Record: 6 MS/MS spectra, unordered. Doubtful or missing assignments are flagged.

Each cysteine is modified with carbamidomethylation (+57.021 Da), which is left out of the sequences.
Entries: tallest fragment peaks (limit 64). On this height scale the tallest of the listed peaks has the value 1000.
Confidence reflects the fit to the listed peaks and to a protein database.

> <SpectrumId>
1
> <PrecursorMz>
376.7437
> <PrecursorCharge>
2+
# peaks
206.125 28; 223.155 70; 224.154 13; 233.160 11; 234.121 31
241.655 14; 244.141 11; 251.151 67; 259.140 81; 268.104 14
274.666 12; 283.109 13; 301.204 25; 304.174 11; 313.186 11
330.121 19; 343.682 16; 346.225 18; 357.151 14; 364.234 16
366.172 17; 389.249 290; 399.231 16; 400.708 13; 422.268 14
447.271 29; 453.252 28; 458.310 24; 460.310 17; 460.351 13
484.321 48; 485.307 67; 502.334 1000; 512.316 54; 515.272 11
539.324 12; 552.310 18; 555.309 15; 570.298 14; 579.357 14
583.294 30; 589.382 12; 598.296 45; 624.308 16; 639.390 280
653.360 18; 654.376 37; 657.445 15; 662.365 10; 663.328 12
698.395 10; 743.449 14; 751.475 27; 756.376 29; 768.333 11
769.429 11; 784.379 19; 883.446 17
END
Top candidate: LHIKGGK (medium)
Ions assigned:
mz,ion
223.155,a2+
251.151,b2+
346.225,b3-H2O+
364.234,b3+
389.249,y4+
485.307,y5-NH3+
502.334,y5+
639.390,y6+

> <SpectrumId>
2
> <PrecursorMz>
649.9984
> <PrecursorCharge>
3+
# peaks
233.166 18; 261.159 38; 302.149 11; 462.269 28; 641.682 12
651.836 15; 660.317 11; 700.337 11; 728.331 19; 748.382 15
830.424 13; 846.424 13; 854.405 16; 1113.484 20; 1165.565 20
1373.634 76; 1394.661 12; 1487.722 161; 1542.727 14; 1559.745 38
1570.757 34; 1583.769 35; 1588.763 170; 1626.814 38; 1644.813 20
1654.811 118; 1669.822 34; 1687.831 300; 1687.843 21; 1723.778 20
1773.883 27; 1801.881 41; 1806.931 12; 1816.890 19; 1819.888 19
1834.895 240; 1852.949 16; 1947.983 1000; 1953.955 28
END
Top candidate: LFVTGLFSLNQDIPAFK and a calcium ion in place of two protons (+37.947 Da), position not fixed by the fragments (fairly high)
Ions assigned:
mz,ion
233.166,a2+
261.159,b2+
462.269,y4+
728.331,y6+
1373.634,b12+
1487.722,y13+
1570.757,y14-H2O+
1583.769,b14+
1588.763,y14+
1626.814,a15+
1654.811,b15+
1669.822,y15-H2O+
1687.831,y15+
1773.883,a16+
1801.881,b16+
1816.890,y16-H2O+
1834.895,y16+
1947.983,prec+

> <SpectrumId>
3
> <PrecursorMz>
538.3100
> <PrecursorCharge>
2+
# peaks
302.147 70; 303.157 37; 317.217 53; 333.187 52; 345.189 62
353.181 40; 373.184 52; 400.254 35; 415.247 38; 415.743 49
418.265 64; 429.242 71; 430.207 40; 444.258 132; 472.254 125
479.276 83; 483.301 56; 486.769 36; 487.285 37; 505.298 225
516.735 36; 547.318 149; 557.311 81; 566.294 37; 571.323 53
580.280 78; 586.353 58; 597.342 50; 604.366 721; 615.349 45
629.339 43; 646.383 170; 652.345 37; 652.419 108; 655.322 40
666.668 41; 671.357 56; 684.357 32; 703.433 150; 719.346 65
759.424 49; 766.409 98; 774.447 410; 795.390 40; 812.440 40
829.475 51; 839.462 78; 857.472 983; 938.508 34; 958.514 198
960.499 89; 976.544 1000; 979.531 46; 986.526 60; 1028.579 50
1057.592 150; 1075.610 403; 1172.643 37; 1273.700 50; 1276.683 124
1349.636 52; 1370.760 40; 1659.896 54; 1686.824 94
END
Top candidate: VFS(-18.01)GVVSTGLK (fairly high)
Ions assigned:
mz,ion
317.217,y3+
345.189,a4+
373.184,b4+
400.254,y4-H2O+
418.265,y4+
444.258,a5+
472.254,b5+
487.285,y5-H2O+
505.298,y5+
571.323,b6+
586.353,y6-H2O+
604.366,y6+
703.433,y7+
829.475,y9+
976.544,y10+
1075.610,prec+

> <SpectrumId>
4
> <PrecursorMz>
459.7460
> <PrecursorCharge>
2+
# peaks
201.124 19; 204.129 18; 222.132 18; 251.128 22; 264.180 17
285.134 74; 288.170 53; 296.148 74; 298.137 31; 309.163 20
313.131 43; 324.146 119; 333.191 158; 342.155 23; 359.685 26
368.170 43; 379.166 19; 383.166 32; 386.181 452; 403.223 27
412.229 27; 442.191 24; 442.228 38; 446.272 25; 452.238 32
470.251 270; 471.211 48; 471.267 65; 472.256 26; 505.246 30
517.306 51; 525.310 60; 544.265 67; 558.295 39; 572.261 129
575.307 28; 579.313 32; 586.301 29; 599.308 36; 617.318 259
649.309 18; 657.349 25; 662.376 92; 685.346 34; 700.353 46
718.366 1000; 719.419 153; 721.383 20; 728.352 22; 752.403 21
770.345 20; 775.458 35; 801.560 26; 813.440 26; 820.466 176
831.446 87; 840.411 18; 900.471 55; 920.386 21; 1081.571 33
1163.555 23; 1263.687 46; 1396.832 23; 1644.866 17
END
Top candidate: SLTFHWK (high)
Ions assigned:
mz,ion
201.124,b2+
285.134,int FH
296.148,int HW-CO
309.163,y4++
324.146,int HW
333.191,y2+
359.685,y5++
368.170,int TFH-H2O
386.181,int TFH
452.238,y3-H2O+
470.251,y3+
471.211,int FHW
572.261,int TFHW
586.301,b5+
599.308,y4-H2O+
617.318,y4+
700.353,y5-H2O+
718.366,y5+
813.440,y6-H2O+
831.446,y6+

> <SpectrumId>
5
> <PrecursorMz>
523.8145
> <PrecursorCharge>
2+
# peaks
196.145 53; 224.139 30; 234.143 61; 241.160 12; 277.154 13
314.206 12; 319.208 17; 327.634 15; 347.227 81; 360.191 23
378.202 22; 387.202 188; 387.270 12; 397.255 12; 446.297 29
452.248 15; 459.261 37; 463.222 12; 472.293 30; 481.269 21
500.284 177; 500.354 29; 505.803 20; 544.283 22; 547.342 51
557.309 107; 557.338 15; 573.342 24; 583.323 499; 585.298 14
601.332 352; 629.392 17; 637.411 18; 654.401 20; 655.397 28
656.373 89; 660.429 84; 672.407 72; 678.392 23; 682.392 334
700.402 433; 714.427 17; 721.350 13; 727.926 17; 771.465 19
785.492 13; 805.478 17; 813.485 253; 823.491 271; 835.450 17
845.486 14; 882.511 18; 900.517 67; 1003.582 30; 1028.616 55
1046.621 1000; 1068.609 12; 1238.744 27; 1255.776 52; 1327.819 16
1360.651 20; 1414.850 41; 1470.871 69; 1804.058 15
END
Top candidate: unidentified

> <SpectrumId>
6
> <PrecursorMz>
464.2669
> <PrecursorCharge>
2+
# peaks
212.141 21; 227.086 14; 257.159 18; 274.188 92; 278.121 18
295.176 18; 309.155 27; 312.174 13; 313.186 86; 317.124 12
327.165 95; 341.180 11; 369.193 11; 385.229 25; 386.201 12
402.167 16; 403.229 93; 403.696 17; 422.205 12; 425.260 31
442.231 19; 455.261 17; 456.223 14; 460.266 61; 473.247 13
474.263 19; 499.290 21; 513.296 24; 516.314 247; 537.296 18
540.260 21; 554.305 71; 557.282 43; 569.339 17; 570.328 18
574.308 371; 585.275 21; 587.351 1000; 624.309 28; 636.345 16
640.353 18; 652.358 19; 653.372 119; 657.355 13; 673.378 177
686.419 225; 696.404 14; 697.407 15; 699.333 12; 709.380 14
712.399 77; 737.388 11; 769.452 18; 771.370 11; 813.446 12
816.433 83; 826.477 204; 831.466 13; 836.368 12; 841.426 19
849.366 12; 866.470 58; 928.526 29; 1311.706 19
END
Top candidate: TGT(-18.01)VALEVR (fairly high)
Ions assigned:
mz,ion
257.159,y2-NH3+
274.188,y2+
313.186,a4+
341.180,b4+
385.229,y7++
386.201,y3-NH3+
403.229,y3+
455.261,prec-H2O++
499.290,y4-NH3+
516.314,y4+
569.339,y5-H2O+
570.328,y5-NH3+
587.351,y5+
686.419,y6+
769.452,y7+
826.477,y8+

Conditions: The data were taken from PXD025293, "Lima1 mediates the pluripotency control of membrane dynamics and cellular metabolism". Organism of origin: Mus musculus. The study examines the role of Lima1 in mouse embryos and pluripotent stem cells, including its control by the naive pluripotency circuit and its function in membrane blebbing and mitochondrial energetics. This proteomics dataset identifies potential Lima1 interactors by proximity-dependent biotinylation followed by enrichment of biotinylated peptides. Peptides were generated by digestion with trypsin. The instrument was timsTOF Pro. Fragment m/z values are singly charged equivalents where a charge could be assigned, and as recorded otherwise.